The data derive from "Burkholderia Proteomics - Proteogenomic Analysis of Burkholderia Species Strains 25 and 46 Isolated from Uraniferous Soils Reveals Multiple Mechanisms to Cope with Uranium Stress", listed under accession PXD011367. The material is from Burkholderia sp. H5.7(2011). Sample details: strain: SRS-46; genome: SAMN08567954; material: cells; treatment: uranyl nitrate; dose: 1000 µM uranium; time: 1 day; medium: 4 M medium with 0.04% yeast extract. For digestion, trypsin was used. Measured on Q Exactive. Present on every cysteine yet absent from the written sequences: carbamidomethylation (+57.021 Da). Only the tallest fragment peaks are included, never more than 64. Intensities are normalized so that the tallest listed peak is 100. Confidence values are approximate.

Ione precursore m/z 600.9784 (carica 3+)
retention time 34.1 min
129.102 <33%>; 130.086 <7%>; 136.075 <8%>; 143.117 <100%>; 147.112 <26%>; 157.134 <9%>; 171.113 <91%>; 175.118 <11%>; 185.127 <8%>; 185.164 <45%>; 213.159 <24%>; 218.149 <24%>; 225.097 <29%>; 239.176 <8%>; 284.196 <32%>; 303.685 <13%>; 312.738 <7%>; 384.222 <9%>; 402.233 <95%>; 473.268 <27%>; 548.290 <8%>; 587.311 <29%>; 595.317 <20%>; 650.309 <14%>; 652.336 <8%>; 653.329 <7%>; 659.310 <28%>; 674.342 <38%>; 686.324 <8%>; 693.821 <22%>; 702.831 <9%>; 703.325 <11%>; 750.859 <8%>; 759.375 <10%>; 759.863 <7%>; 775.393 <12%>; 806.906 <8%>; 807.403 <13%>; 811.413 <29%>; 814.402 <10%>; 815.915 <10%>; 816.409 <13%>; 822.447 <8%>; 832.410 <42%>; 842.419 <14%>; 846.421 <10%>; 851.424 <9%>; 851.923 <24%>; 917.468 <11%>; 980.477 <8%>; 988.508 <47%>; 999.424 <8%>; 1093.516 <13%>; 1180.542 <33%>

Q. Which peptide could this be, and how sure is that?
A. VALLSHSNFGTSNAPSAK
Probability: 99%
Also possible: nothing close

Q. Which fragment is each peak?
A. y1-H2O = 129.102, y1-NH3 = 130.086, a2 = 143.117, y1 = 147.112, int AL-CO = 157.134, b2 = 171.113, int AL = 185.127, y2 = 218.149, int SH = 225.097, b3 = 284.196, y4-H2O = 384.222, y4 = 402.233, y5 = 473.268, y6 = 587.311, y13-H2O²⁺ = 650.309, y13²⁺ = 659.310, y7 = 674.342, y14-H2O²⁺ = 693.821, y14²⁺ = 702.831, y15-NH3²⁺ = 750.859, y15²⁺ = 759.375, y8 = 775.393, y16-H2O²⁺ = 806.906, y16-NH3²⁺ = 807.403, y9-H2O = 814.402, y16²⁺ = 815.915, b8 = 822.447, y9 = 832.410, y17-H2O²⁺ = 842.419, y17²⁺ = 851.424, y11 = 1093.516, y12 = 1180.542

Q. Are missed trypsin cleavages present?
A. None present.

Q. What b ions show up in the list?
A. b2, b3 and b8.